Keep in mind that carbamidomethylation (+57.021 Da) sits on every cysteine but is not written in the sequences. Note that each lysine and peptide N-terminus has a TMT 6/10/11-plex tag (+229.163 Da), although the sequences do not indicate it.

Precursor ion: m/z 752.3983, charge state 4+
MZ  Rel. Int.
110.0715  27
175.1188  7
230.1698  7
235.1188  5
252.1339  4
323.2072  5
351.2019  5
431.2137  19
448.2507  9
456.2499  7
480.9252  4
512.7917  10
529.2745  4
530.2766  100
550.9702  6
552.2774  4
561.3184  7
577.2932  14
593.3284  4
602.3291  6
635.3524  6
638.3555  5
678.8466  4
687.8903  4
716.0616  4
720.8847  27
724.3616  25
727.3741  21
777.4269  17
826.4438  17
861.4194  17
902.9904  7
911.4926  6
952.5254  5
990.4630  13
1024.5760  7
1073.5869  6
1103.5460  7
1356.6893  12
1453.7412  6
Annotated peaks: 175.1188 y(1)+ | 448.2507 y(4)+ | 577.2932 y(5)+ | 724.3616 y(6)+ | 861.4194 y(7)+ | 431.2137 y(7)++ | 990.4630 y(8)+ | 1103.5460 y(9)+ | 552.2774 y(9)++ | 1356.6893 y(12)+ | 678.8466 y(12)++ | 1453.7412 y(13)+ | 727.3741 y(13)++ | 826.4438 y(20)+++ | 530.2766 b(3)+ | 720.8847 b(9)++ | 480.9252 b(9)+++ | 777.4269 b(10)++ | 550.9702 b(11)+++ | 902.9904 b(13)++ | 602.3291 b(13)+++ | 952.5254 b(14)++ | 635.3524 b(14)+++ | 1073.5869 b(16)++ | 716.0616 b(16)+++ | 235.1188 internal PH | 252.1339 internal PPG | 351.2019 internal PPGV | 593.3284 internal PPGVLE | 911.4926 internal PHGKFD | 110.0715 imm(H) | 230.1698 whole tag
Putative IDs:
- QGDPHGKFDLPPGVLEHFETATR | 99%
Elemental formula: C130[13C]8H210N34[15N]2O39; Measured neutral mass: 3005.564 Da; Residues the ladder does not order: Q1-D3, P4-D9, P12-G13, T20-T22

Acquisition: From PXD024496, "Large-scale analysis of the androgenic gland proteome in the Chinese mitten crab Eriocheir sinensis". The sample comes from Eriocheir sinensis. Sample details: material: androgenic gland. Proteins were cut into peptides with trypsin. Acquisition: HCD on Q Exactive HF.